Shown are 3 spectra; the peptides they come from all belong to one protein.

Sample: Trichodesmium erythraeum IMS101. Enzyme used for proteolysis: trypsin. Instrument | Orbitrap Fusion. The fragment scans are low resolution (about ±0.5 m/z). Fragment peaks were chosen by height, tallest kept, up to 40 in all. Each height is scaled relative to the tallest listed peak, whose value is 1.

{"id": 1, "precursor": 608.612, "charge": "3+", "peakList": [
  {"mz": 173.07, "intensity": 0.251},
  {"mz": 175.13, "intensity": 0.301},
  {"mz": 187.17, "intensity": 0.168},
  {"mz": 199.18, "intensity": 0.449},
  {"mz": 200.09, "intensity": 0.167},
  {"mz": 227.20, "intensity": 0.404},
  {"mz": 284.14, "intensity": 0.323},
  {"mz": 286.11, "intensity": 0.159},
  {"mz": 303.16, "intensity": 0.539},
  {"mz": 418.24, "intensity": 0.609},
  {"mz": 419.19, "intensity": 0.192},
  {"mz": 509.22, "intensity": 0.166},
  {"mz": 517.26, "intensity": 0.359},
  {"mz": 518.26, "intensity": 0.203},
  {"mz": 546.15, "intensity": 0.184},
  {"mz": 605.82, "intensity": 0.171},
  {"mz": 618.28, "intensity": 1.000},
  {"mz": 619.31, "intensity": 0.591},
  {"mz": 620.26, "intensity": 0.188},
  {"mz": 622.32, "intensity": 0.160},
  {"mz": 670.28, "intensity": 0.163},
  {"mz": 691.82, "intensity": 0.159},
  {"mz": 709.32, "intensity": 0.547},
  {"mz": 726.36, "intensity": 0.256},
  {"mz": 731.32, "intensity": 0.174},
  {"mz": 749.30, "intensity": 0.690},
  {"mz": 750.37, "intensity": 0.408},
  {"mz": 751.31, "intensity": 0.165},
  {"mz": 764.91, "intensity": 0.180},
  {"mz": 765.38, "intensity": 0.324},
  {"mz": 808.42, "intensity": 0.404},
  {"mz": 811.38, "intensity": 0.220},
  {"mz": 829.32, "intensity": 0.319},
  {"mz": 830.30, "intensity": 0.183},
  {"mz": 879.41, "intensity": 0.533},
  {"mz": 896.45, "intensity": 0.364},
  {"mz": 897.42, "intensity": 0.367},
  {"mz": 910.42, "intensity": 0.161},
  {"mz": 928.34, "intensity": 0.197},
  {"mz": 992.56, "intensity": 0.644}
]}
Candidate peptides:
1. SEGANSPADVFMTVDAGR - 0.99
Identified fragments: y6 618.28; y7 749.30; y4 418.24; y3 303.16; y8-NH3 879.41; y7 isotope 750.37; y8 896.45; y5 517.26; b9 829.32; y1 175.13; b4²⁺ 173.07; b9-H2O 811.38; b10 928.34; y4 isotope 419.19; b6 546.15; b9 isotope 830.30; y7-H2O or y14-H2O²⁺ 731.32; b10-H2O 910.42; y3-NH3 286.11

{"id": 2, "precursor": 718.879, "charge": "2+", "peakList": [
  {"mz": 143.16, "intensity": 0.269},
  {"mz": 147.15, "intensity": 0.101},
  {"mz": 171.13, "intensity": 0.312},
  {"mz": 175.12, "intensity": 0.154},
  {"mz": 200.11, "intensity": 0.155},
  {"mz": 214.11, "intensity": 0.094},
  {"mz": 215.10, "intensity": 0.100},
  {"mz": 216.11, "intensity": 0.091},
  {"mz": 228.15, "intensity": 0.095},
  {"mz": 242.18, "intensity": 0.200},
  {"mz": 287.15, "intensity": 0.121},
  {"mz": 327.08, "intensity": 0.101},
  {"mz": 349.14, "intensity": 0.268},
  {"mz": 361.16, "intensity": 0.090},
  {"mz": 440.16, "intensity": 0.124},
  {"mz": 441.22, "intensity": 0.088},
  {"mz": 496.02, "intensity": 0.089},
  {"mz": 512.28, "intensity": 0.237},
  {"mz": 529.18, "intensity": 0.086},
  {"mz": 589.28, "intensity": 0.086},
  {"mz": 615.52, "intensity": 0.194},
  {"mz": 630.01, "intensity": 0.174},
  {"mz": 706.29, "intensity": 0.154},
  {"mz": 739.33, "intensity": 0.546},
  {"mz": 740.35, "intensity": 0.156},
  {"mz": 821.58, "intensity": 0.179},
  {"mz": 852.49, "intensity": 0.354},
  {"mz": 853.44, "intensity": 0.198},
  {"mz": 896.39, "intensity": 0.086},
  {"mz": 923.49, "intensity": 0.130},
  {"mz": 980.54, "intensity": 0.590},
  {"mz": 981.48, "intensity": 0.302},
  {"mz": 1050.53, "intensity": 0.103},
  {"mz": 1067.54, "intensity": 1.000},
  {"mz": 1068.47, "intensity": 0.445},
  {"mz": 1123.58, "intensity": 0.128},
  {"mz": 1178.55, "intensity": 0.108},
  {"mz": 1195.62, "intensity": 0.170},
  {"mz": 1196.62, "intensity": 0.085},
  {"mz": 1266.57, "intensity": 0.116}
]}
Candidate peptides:
1. GLAQSGAINLYSSR - 0.99
Identified fragments: y10 1067.54; y9 980.54; y6 739.33; y10 isotope 1068.47; y7 852.49; b2 171.13; y9 isotope 981.48; a2 143.16; y3 349.14; y4 512.28; b3 242.18; y7 isotope 853.44; y11 1195.62; y6 isotope 740.35; y1 175.12; y8 923.49; b5-NH3 440.16; y12 1266.57; y11-NH3 1178.55; y10-NH3 1050.53; a3 214.11; y11-H2O²⁺ 589.28; y11 isotope 1196.62

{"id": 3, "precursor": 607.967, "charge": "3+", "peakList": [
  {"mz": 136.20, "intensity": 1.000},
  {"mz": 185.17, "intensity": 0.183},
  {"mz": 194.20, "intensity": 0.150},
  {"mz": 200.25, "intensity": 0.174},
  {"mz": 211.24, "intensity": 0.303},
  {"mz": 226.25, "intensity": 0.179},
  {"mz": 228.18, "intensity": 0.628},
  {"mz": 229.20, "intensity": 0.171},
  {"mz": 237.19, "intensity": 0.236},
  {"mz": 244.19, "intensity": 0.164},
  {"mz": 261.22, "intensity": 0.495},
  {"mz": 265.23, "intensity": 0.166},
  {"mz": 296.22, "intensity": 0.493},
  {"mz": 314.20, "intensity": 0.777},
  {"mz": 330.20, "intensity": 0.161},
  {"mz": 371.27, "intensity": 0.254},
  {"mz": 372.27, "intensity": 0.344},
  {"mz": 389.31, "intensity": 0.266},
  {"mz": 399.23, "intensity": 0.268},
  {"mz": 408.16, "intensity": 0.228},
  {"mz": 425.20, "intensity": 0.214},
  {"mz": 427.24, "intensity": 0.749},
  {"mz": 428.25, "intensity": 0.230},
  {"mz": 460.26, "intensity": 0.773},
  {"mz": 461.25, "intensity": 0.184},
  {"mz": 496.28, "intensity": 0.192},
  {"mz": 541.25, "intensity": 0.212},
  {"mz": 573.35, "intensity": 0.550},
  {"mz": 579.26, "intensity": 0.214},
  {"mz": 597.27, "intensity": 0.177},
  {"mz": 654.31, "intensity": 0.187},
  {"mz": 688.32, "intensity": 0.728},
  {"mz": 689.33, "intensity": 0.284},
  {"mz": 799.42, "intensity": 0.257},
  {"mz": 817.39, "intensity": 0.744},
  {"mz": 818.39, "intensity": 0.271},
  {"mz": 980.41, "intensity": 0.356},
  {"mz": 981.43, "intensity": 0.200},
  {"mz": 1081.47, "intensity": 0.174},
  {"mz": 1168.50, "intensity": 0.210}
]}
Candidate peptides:
1. VQPSELSTYEDLAQNK - 0.99
Identified fragments: imm Y 136.20; y4 460.26; y7 817.39; y6 688.32; b2 228.18; y5 573.35; y2 261.22; y8 980.41; y6 isotope 689.33; y7 isotope 818.39; y3 389.31; y7-H2O 799.42; y3-H2O or b7²⁺ 371.27; b5 or y9²⁺ 541.25; y10 1168.50; y8 isotope 981.43; b6 654.31; y4 isotope 461.25; y9 1081.47; y2-NH3 244.19

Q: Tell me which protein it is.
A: Extracellular solute-binding protein, family 1 (Tery_3377, Q10Z45).

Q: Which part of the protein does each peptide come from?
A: GLAQSGAINLYSSR (29-42), SEGANSPADVFMTVDAGR (78-95), VQPSELSTYEDLAQNK (145-160).

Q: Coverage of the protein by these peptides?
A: 48 of its 349 residues (14%).